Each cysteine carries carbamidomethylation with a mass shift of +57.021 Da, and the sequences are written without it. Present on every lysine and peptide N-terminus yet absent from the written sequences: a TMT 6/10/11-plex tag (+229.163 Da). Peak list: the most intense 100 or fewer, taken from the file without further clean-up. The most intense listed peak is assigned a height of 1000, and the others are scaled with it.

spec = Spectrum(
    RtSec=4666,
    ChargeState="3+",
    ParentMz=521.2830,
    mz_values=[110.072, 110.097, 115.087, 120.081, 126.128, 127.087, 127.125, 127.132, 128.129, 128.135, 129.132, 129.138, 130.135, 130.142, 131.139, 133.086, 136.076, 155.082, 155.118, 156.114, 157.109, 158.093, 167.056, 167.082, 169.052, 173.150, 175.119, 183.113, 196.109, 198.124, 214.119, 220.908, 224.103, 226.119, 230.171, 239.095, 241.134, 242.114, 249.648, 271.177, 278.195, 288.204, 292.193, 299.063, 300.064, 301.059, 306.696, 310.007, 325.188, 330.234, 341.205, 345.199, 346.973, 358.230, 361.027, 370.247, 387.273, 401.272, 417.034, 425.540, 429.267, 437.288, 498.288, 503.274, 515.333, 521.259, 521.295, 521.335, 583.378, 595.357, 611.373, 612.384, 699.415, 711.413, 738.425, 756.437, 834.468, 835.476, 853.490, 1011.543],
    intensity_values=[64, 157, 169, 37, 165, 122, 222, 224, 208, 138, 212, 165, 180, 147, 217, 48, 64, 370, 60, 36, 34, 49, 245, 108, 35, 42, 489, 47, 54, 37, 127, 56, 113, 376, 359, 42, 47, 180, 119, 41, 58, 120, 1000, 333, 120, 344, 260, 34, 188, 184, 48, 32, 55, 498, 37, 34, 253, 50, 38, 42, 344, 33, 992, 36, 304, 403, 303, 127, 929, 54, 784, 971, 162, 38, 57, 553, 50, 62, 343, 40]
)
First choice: QAS[+79.9663]LPGSPQVLR
Confidence: 99%
Alternative assignments: none
Precursor error: +2.8 ppm; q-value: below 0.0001; Observed mass: 1560.827 Da
Peaks accounted for:
- 175.119: y1
- 288.204: y2
- 387.273: y3
- 515.333: y4
- 612.384: y5
- 306.696: y5²⁺
- 699.415: y6
- 756.437: y7
- 853.490: y8
- 358.230: b1
- 429.267: b2
- 157.109: y1-H2O
- 158.093: y1-NH3
- 271.177: y2-NH3
- 370.247: y3-NH3
- 595.357: y5-NH3
- 341.205: y6-H2O²⁺
- 738.425: y7-H2O
- 835.476: y8-H2O
- 498.288: b3-H3PO4
- 611.373: b4-H3PO4
- 330.234: a1
- 401.272: a2
- 127.087: internal PG-CO
- 155.082: internal PG
- 198.124: internal PQ-CO
- 224.103: internal PGS-H2O
- 226.119: internal PQ
- 242.114: internal PGS
- 325.188: internal PQV
- 230.171: cleaved tag
- 126.128: reporter
- 127.125: reporter
- 127.132: reporter
- 128.129: reporter
- 128.135: reporter
- 129.132: reporter
- 129.138: reporter
- 130.135: reporter
- 130.142: reporter
- 131.139: reporter

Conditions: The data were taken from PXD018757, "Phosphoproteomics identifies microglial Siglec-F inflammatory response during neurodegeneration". The sample derives from Mus musculus. Conditions of this sample: method: TMT labelled, phosphopeptide enrichment, LC-MS/MS. Protein digestion was performed with trypsin. The method of fragmentation was HCD.